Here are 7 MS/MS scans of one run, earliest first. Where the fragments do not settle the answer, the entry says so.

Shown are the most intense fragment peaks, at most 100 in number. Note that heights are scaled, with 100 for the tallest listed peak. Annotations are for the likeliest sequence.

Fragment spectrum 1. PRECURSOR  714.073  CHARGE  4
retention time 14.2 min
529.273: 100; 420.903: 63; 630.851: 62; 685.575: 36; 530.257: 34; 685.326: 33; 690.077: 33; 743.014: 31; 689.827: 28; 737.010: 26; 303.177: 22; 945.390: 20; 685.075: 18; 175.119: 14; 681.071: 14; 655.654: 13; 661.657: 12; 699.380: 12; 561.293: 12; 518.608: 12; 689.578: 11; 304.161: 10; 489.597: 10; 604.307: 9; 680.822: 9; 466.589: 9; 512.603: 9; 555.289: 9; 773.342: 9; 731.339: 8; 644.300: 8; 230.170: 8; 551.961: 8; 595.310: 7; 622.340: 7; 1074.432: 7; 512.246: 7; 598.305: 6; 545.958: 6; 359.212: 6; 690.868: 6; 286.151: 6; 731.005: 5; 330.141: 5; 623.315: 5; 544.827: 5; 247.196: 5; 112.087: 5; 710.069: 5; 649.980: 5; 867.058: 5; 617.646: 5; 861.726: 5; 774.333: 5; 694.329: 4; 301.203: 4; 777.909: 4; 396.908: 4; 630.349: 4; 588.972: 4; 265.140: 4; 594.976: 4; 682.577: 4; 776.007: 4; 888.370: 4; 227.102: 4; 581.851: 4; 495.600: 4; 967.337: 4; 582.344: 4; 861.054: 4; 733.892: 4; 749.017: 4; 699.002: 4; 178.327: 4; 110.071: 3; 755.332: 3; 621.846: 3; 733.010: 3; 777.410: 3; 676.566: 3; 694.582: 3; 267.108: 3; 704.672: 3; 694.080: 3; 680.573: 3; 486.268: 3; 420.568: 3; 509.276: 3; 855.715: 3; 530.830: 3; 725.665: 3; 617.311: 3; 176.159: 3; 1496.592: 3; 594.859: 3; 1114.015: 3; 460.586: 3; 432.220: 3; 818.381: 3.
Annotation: 110.07 (imm H) | 112.09 (imm R-NH3) | 175.12 (y1) | 227.10 (int PE) | 230.17 (whole tag) | 265.14 (y4++) | 286.15 (y2-NH3) | 303.18 (y2) | 359.21 (b1) | 420.90 (b7+++) | 432.22 (y3) | 466.59 (b8+++) | 512.25 (y4-NH3) | 529.27 (y4) | 544.83 (b5++) | 621.85 (b7-H2O++) | 622.34 (b7-NH3++) | 630.85 (b7++) | 644.30 (y5) | 689.58 (prec-H3PO4++++) | 689.83 (prec-H3PO4++++ iso1) | 690.08 (prec-H3PO4++++ iso2) | 690.87 (b8-NH3++) | 699.38 (b8++) | 733.89 (b9-H3PO4++) | 755.33 (y6-H2O) | 773.34 (y6) | 777.41 (b10-H3PO4++) | 777.91 (b10-H3PO4++ iso1) | 888.37 (y7) | 945.39 (y8) | 1074.43 (y9) | 1114.02 (b16-H3PO4++)
Rank 1: (tmt)-ESRK(tmt)EGDHS(ph)SQEGDEDPEQR
Chance of being right: 0.80
Alternative assignments: (tmt)-ESRK(tmt)EGDHSS(ph)QEGDEDPEQR, probability 0.20

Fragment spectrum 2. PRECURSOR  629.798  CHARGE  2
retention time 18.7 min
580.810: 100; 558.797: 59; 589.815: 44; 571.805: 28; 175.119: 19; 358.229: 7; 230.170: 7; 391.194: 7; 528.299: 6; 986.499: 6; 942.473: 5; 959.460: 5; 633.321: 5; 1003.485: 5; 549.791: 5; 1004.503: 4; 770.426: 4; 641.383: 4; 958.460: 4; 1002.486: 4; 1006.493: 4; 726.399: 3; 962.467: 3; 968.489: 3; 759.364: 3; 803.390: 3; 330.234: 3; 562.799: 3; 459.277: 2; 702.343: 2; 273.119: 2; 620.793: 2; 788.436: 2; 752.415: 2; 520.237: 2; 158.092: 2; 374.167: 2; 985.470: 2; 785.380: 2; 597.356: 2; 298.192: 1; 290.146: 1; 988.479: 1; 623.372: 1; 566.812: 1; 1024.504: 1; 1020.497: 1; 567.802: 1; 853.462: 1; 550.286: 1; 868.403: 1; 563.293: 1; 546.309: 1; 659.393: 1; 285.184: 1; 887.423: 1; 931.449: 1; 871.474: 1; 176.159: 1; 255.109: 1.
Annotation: 158.09 (y1-NH3) | 175.12 (y1) | 230.17 (whole tag) | 273.12 (y2-NH3) | 290.15 (y2) | 330.23 (a1) | 358.23 (b1) | 374.17 (y3-NH3) | 391.19 (y3) | 459.28 (b2) | 520.24 (y4) | 528.30 (b3-H3PO4) | 580.81 (prec-H3PO4++) | 620.79 (prec-H2O++) | 633.32 (y5) | 641.38 (b4-H3PO4) | 702.34 (y6-H3PO4) | 770.43 (b5-H3PO4) | 803.39 (y7-H3PO4) | 868.40 (b5) | 871.47 (b6-H3PO4) | 986.50 (b7-H3PO4)
Rank 1: (tmt)-QTS(ph)IETDR
Chance of being right: 0.99
Alternative assignments: none close

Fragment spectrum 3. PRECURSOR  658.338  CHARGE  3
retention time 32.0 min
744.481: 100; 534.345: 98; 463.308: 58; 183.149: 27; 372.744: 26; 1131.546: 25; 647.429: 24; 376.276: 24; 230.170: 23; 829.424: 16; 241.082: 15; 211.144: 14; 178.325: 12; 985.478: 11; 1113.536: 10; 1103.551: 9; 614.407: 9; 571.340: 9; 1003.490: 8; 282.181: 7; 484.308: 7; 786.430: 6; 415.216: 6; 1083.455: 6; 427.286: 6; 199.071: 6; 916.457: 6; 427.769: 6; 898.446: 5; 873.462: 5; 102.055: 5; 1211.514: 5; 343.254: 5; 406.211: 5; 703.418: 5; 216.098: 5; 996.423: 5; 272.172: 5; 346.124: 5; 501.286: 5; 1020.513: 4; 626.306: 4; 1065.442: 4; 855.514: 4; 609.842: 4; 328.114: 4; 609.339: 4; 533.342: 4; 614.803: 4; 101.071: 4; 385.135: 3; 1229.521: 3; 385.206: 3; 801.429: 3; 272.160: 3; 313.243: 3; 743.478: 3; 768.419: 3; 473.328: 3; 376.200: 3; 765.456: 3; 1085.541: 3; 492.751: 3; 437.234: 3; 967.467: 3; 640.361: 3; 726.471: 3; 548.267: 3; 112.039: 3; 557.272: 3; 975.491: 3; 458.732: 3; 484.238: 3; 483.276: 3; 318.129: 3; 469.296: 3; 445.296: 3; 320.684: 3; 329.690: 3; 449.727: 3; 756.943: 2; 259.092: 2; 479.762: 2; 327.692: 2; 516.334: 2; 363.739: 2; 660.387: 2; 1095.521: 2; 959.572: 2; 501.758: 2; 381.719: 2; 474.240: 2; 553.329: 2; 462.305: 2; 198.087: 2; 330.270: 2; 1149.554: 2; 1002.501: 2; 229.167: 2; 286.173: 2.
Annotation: 101.07 (imm Q) | 102.06 (a1) | 183.15 (int PL-CO) | 198.09 (int SQ-H2O) | 211.14 (int PL) | 216.10 (int SQ) | 230.17 (whole tag) | 241.08 (b2-H2O) | 259.09 (b2) | 272.16 (int LAS) | 282.18 (int PLA) | 318.13 (a3) | 328.11 (b3-H2O) | 346.12 (b3) | 363.74 (y5-H2O++) | 372.74 (y5++) | 376.28 (y1) | 385.14 (b4-H2O) | 415.22 (b6-H3PO4++) | 427.77 (y6-H2O++) | 445.30 (y2-H2O) | 458.73 (b7-H3PO4++) | 463.31 (y2) | 516.33 (y3-H2O) | 534.35 (y3) | 614.80 (b10-H3PO4++) | 647.43 (y4) | 660.39 (int K(tmt)SSQ) | 726.47 (y5-H2O) | 744.48 (y5) | 765.46 (y11-H3PO4++) | 829.42 (b6-H3PO4) | 855.51 (y6-NH3) | 916.46 (b7-H3PO4) | 959.57 (y7) | 996.42 (b7-H2O) | 1003.49 (b8-H3PO4) | 1083.46 (b8-H2O) | 1131.55 (b9-H3PO4) | 1211.51 (b9-H2O) | 1229.52 (b9)
Rank 1: (ac)-SESGS(ph)K(tmt)SSQPLASK(tmt)
Chance of being right: 0.90
Alternative assignments: none close

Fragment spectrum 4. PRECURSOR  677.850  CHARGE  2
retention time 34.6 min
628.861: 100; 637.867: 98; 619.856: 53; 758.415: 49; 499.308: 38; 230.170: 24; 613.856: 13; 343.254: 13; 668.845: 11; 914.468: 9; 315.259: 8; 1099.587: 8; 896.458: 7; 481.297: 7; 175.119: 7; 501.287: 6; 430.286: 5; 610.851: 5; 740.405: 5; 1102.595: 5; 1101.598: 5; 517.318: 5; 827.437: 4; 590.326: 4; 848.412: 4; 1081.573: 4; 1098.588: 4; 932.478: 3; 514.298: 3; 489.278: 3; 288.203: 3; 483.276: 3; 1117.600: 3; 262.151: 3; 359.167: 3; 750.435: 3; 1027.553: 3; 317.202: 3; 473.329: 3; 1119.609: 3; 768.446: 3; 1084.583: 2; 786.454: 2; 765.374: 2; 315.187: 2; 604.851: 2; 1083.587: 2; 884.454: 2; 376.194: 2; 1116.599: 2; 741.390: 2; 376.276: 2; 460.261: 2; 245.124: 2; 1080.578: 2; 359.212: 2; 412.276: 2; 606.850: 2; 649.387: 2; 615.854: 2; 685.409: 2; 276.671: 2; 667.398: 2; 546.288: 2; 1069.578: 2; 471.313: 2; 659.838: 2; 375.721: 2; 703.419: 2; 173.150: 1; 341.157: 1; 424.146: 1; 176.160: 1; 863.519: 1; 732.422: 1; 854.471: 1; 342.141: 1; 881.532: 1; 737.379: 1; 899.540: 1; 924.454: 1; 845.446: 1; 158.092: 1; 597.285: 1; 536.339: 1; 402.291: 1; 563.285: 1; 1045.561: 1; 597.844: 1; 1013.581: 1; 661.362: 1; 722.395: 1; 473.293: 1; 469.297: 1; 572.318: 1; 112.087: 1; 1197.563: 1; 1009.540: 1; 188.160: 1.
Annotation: 112.09 (imm R-NH3) | 158.09 (y1-NH3) | 175.12 (y1) | 230.17 (whole tag) | 245.12 (y2-NH3) | 262.15 (y2) | 315.26 (a1) | 343.25 (b1) | 359.17 (y3-NH3) | 376.19 (y3) | 402.29 (a2) | 412.28 (b2-H2O) | 430.29 (b2) | 489.28 (y4) | 499.31 (b3-H3PO4) | 572.32 (y5-H2O) | 590.33 (y5) | 597.29 (b3) | 628.86 (prec-H3PO4++) | 661.36 (y6) | 667.40 (b5-H3PO4) | 668.85 (prec-H2O++) | 737.38 (a5) | 740.41 (y7-H2O) | 741.39 (y7-NH3) | 758.42 (y7) | 765.37 (b5) | 768.45 (b6-H3PO4) | 827.44 (y8-H3PO4) | 848.41 (b6-H2O) | 881.53 (b7-H3PO4) | 914.47 (y9-H3PO4)
Rank 1: (tmt)-LSS(ph)PATLNSR
Chance of being right: 0.98
Alternative assignments: none close

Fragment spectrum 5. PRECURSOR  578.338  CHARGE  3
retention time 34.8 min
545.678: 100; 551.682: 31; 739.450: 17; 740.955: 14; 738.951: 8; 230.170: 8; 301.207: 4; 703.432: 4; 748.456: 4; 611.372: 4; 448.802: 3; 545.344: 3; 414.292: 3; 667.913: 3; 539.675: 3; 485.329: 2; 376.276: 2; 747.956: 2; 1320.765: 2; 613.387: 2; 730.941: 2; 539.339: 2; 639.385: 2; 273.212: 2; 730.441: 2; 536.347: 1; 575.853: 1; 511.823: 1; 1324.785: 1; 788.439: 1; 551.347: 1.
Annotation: 230.17 (whole tag) | 273.21 (a1) | 301.21 (b1) | 376.28 (y1) | 414.29 (b2) | 448.80 (y3++) | 485.33 (b3) | 511.82 (y5-H3PO4++) | 539.34 (y2) | 545.68 (prec-H3PO4+++) | 575.85 (y6-H3PO4++) | 611.37 (y7-H3PO4++) | 613.39 (b4) | 667.91 (y8-H3PO4++)
Rank 1: (tmt)-AIAQGS(ph)K(tmt)YK(tmt)
Chance of being right: 0.99
Alternative assignments: none close

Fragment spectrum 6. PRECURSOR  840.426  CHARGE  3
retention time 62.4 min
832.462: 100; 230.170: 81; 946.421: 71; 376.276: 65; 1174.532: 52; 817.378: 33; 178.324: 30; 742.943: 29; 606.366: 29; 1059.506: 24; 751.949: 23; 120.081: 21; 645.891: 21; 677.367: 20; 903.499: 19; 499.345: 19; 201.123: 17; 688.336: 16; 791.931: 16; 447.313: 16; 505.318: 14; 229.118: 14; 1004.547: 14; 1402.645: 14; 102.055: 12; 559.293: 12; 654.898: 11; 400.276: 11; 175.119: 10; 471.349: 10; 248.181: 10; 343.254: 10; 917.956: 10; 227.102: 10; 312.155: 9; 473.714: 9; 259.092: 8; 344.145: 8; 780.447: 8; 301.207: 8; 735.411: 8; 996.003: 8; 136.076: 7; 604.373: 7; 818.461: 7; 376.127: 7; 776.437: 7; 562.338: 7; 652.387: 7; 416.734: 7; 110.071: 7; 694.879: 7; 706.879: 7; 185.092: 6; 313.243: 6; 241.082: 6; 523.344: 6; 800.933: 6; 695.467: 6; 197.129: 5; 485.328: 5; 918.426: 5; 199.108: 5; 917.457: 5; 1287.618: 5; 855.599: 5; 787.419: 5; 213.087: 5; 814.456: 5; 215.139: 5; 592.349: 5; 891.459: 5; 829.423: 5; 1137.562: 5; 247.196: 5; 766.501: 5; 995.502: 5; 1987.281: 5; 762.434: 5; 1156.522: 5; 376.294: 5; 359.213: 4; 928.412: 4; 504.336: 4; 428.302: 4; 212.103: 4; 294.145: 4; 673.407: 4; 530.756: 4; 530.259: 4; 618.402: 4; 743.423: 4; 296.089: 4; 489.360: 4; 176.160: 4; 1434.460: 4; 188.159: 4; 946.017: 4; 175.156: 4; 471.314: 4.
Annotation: 102.06 (imm E) | 197.13 (int LT-H2O) | 199.11 (int PE-CO) | 201.12 (int ID-CO) | 215.14 (int LT) | 227.10 (int PE) | 229.12 (int ID) | 230.17 (whole tag) | 241.08 (int EE-H2O) | 259.09 (int EE) | 301.21 (b1) | 344.15 (int DID) | 376.28 (y1) | 416.73 (y5++) | 505.32 (y2) | 559.29 (b3) | 606.37 (y3) | 688.34 (b4) | 735.41 (y4) | 814.46 (y5-H2O) | 817.38 (b5) | 832.46 (y5) | 903.50 (y6) | 918.43 (a6) | 928.41 (b6-H2O) | 946.42 (b6) | 1004.55 (y7) | 1059.51 (b7) | 1156.52 (b8-H2O) | 1174.53 (b8) | 1287.62 (b9) | 1402.65 (b10)
Rank 1: (tmt)-AEEEEEIDIDLTAPETEK(tmt)
Chance of being right: 0.99
Alternative assignments: none close

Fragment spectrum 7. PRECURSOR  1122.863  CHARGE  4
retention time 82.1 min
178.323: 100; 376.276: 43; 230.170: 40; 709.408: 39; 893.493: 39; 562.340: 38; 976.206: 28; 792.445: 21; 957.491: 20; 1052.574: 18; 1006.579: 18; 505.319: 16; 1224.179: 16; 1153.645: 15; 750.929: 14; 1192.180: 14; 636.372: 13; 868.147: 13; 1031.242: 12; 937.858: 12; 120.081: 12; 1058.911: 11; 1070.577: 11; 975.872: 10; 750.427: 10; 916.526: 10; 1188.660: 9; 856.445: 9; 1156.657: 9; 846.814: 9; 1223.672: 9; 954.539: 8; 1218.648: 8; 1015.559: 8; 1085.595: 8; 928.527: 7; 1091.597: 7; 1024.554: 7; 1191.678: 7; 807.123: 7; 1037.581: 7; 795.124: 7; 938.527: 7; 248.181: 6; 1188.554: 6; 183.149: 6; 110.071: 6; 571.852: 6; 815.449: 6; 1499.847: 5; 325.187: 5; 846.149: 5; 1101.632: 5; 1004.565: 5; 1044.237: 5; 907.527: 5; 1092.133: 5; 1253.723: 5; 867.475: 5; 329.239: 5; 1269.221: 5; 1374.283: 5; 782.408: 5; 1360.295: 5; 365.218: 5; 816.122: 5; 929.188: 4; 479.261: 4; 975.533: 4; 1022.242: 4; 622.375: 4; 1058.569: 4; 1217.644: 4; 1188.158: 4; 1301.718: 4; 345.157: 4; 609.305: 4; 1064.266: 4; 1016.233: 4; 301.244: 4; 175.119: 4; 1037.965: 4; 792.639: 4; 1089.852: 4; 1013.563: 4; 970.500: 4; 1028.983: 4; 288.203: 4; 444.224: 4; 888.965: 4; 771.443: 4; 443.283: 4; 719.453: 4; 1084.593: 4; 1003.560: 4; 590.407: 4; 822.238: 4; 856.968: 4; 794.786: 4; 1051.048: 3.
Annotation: 120.08 (imm F) | 230.17 (whole tag) | 301.24 (a1) | 325.19 (int PIN) | 329.24 (b1) | 365.22 (int PGPI) | 376.28 (y1) | 443.28 (b2) | 479.26 (int PGPIN) | 505.32 (y2) | 562.34 (y3) | 571.85 (b6++) | 636.37 (b7++) | 709.41 (y4) | 750.43 (b9++) | 750.93 (b9++ iso1) | 792.45 (b14+++) | 816.12 (b15+++) | 856.45 (y5) | 867.48 (b17+++) | 893.49 (y6-CH4SO) | 957.49 (y6) | 975.53 (b20+++) | 975.87 (b20+++ iso1) | 976.21 (b20+++ iso2) | 1006.58 (y7-CH4SO) | 1024.55 (b21+++) | 1052.57 (y7-H2O) | 1070.58 (y7) | 1153.65 (y8-CH4SO) | 1188.16 (b14++) | 1188.66 (b14++ iso1) | 1217.64 (y8) | 1223.67 (b15++) | 1224.18 (b15++ iso1) | 1253.72 (b7-H2O) | 1499.85 (b9)
Rank 1: (tmt)-VNVK(tmt)NEEIDEM(ox)IK(tmt)EAPGPINFTVFLTM(ox)FGEK(tmt)
Chance of being right: 0.99
Alternative assignments: none close

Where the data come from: The sample was taken from Mus musculus. Recorded for this sample: strain: C57BL/6J; material: quadriceps muscle; extract: TiO2 phosphopeptide enrichment (acetyl-lysine flow-through); sex: male; mixed groups: young, aged, aged + Corylin, pooled reference. The proteins had been digested by trypsin. Spectra from Orbitrap Fusion Lumos.